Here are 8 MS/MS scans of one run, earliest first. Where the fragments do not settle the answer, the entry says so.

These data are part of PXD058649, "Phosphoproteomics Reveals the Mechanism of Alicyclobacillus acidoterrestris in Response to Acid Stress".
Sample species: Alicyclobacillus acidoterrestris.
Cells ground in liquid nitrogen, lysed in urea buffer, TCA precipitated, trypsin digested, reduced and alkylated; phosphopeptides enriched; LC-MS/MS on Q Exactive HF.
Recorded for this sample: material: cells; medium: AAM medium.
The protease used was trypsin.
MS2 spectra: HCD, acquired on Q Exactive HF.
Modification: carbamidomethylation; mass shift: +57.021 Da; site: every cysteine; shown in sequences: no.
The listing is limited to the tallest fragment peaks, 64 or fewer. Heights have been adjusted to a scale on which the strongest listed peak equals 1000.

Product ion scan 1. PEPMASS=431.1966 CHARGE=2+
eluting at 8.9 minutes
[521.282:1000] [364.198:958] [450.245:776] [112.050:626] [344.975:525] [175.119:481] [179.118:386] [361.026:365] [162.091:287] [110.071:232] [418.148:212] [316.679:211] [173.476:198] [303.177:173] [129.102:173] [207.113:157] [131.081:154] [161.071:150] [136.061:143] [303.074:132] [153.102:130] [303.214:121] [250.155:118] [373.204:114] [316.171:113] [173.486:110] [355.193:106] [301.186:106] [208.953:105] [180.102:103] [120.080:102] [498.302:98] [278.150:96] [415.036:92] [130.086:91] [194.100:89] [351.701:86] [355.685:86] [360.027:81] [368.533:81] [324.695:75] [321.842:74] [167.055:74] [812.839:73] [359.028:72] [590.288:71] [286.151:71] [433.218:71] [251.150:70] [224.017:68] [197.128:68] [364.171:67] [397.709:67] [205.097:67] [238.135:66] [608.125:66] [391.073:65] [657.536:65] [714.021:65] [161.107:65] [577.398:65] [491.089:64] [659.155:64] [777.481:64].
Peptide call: not identified

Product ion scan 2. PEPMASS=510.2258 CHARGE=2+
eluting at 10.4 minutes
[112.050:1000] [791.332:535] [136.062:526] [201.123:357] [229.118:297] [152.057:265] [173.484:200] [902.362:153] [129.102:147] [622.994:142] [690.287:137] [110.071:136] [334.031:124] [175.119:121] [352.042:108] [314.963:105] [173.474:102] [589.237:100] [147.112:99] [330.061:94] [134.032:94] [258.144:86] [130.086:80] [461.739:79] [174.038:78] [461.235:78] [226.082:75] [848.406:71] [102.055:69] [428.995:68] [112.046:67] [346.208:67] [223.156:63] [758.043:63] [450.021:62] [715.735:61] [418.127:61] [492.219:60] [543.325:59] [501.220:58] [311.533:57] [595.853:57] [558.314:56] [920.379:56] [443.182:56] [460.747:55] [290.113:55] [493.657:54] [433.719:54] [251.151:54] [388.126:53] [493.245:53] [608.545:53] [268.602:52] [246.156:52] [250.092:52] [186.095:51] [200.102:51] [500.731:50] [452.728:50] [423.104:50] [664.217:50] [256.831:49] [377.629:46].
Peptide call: VETTY[Phospho]AQK [high]
Modified residues: phosphorylation on Y5
Calculated mass: 1018.4372 Da
Cleavages seen: 6 of 7
Stretches of unproven order: A6-Q7
Fragment matches:
102.055  imm(E)
129.102  y1-H2O
130.086  y1-NH3
147.112  y1
201.123  a2
229.118  b2
258.144  y2-NH3
346.208  y3
461.235  p-H3PO4^2+
461.739  p-H3PO4^2+ M+1
501.220  p-H2O^2+
589.237  y4
690.287  y5
791.332  y6
902.362  y7-H2O
920.379  y7

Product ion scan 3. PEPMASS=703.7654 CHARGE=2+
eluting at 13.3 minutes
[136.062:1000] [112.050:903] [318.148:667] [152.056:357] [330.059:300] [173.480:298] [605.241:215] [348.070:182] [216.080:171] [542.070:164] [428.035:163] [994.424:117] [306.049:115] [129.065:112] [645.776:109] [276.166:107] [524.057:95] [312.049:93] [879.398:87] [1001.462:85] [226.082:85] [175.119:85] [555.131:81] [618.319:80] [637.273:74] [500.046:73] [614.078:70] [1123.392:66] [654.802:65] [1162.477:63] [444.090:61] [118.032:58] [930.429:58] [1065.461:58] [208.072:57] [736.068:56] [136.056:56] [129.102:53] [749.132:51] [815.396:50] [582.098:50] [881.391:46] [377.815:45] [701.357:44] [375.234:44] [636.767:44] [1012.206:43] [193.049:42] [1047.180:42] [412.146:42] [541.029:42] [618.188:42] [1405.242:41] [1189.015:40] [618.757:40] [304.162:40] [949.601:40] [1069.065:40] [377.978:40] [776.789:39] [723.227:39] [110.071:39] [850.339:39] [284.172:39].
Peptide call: S[Phospho]SSADNM[Oxidation]NEVTR [low]; or SSS[Phospho]ADNM[Oxidation]NEVTR [very low]; or SS[Phospho]SADNM[Oxidation]NEVTR [very low]
Same sequence; the site is what is uncertain.
Fragment matches for the leading candidate:
175.119  y1
276.166  y2
375.234  y3
618.319  y5
701.357  y6-CH4SO
815.396  y7-CH4SO
879.398  y7
930.429  y8-CH4SO
994.424  y8
1001.462  y9-CH4SO
1065.461  y9

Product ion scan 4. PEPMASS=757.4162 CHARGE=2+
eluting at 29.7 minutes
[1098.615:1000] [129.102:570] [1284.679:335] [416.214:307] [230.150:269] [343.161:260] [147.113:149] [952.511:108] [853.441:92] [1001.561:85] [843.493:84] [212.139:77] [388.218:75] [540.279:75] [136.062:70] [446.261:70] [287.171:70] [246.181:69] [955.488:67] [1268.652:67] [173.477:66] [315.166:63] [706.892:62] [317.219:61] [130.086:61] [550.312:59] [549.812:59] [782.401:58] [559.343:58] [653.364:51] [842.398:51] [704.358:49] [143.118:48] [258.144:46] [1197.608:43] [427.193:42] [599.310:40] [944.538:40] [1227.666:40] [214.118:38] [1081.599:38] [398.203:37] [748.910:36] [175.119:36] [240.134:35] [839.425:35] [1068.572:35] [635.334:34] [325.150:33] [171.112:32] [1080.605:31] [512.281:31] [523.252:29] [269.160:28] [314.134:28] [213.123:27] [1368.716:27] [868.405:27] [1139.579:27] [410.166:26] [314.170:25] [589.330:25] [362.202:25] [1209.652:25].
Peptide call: TKGEPGTGNIIEAVK [high]
Modified residues: none
Calculated mass: 1512.8148 Da
Cleavages seen: 13 of 14
Stretches of unproven order: G8-N9
Fragment matches:
129.102  y1-H2O
130.086  y1-NH3
143.118  int AV-CO
147.113  y1
171.112  int AV
212.139  b2-H2O
213.123  b2-NH3
230.150  b2
246.181  y2
269.160  b3-H2O
287.171  b3
314.170  int IEA
315.166  int KGE
317.219  y3
388.218  a4
398.203  b4-H2O
416.214  b4
427.193  int PGTGN
446.261  y4
540.279  int PGTGNI
549.812  y11^2+
550.312  y11^2+ M+1
559.343  y5
599.310  b12^2+
706.892  y14^2+
842.398  b9
843.493  y8
944.538  y9
955.488  b10
1001.561  y10
1068.572  b11
1080.605  y11-H2O
1081.599  y11-H2O M+1
1098.615  y11
1197.608  b12
1209.652  y12-H2O
1227.666  y12
1268.652  b13
1284.679  y13

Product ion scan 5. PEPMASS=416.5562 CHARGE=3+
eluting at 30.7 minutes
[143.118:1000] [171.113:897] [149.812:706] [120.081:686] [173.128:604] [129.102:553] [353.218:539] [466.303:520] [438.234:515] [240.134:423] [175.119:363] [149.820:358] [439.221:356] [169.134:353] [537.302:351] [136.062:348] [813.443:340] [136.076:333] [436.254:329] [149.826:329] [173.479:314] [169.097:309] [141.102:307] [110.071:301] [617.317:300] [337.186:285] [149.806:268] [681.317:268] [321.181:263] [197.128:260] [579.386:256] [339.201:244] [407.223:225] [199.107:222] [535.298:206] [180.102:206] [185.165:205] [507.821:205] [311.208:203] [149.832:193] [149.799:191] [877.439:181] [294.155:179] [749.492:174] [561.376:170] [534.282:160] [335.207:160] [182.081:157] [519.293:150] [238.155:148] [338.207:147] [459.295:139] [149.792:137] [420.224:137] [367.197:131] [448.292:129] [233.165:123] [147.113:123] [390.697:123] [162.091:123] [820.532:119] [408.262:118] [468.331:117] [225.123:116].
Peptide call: AVSIPVM[Oxidation]AKCR [high]
Modified residues: oxidation on M7
Calculated mass: 1246.6526 Da
Cleavages seen: 6 of 10
Stretches of unproven order: A1-V2, S3-I4, A8-C10
Fragment matches:
143.118  a2
171.113  b2
175.119  y1
240.134  b3-H2O
353.218  b4-H2O
390.697  y6^2+
407.223  y7-CH4SO^2+
439.221  y7^2+
534.282  y4
617.317  y5-CH4SO
681.317  y5
813.443  y7-CH4SO
877.439  y7

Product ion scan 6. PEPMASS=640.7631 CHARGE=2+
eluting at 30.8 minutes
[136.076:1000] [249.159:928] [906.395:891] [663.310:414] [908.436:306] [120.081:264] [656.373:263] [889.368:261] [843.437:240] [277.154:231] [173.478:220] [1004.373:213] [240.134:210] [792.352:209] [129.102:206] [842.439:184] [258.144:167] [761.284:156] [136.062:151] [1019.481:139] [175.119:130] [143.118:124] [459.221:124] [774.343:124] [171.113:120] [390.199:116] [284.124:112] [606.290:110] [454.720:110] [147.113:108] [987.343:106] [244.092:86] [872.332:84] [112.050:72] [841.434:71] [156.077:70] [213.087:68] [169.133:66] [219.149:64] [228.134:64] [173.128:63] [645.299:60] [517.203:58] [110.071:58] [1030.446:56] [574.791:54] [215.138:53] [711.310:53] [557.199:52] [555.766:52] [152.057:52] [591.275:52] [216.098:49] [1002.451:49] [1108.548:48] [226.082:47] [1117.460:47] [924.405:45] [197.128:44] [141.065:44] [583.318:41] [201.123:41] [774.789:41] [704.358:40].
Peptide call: YLNEGFS[Phospho]GGEK [high]
Modified residues: phosphorylation on S7
Calculated mass: 1279.5122 Da
Cleavages seen: 6 of 10
Stretches of unproven order: N3-E4, G5-F6, G8-E10
Fragment matches:
120.081  imm(F)
129.102  y1-H2O
136.076  imm(Y)
147.113  y1
216.098  int NE-CO
226.082  int NE-H2O
228.134  int LN
244.092  int NE
249.159  a2
258.144  y2-H2O
277.154  b2
390.199  y4
459.221  y5-H3PO4
557.199  y5
606.290  y6-H3PO4
663.310  y7-H3PO4
761.284  y7
792.352  y8-H3PO4
906.395  y9-H3PO4
1004.373  y9
1019.481  y10-H3PO4
1117.460  y10

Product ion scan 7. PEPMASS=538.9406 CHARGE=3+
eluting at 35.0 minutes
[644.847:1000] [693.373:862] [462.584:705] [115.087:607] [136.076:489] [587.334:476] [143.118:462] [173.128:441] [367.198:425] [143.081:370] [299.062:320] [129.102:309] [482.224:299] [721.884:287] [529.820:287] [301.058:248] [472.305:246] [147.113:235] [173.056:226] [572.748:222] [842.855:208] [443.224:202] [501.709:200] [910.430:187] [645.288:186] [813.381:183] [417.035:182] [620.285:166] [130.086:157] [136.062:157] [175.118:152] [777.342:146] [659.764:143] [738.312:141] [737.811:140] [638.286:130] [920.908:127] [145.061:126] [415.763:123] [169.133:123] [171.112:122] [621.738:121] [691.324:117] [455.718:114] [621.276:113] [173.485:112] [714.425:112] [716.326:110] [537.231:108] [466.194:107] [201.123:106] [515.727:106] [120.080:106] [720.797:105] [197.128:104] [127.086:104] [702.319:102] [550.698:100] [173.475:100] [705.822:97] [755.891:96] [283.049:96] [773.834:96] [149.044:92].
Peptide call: DGGPDDDIVISSRIR [high]
Modified residues: none
Calculated mass: 1613.8009 Da
Cleavages seen: 8 of 14
Stretches of unproven order: D1-G2, V9-I14
Fragment matches:
145.061  a2
173.056  b2
175.118  y1
415.763  y7^2+
462.584  y12^3+
472.305  y8^2+
529.820  y9^2+
587.334  y10^2+
644.847  y11^2+
693.373  y12^2+
714.425  y6-NH3
721.884  y13^2+

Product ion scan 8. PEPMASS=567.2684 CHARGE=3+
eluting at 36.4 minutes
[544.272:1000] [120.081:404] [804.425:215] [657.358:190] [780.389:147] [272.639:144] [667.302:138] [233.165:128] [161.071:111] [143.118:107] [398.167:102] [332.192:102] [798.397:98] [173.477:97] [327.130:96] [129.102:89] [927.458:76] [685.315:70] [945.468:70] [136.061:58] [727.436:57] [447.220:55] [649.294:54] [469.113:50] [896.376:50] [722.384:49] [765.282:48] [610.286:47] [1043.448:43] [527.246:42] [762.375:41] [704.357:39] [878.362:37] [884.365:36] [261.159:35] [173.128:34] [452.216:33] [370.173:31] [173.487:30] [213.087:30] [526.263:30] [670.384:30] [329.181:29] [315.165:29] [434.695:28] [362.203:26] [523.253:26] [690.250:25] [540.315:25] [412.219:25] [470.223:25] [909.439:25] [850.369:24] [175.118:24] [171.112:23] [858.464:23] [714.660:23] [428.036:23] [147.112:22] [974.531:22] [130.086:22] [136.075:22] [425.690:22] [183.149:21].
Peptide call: EEKT[Phospho]ASGIFLPDNAK [medium]; or EEKTAS[Phospho]GIFLPDNAK [very low]
Same sequence; the site is what is uncertain.
Fragment matches for the leading candidate:
120.081  imm(F)
129.102  y1-H2O
130.086  y1-NH3
143.118  int GI-CO
147.112  y1
171.112  int GI
213.087  int PD
233.165  int IF-CO
261.159  int IF
272.639  y5^2+
315.165  y3-NH3
327.130  int PDN
329.181  y6^2+
332.192  y3
398.167  int PDNA
447.220  y4
470.223  b4-H3PO4
526.263  y5-H2O
527.246  y5-NH3
544.272  y5
657.358  y6
685.315  b7-H3PO4
765.282  b7-H2O
798.397  b8-H3PO4
804.425  y7
878.362  b8-H2O
896.376  b8
945.468  b9-H3PO4
974.531  y9
1043.448  b9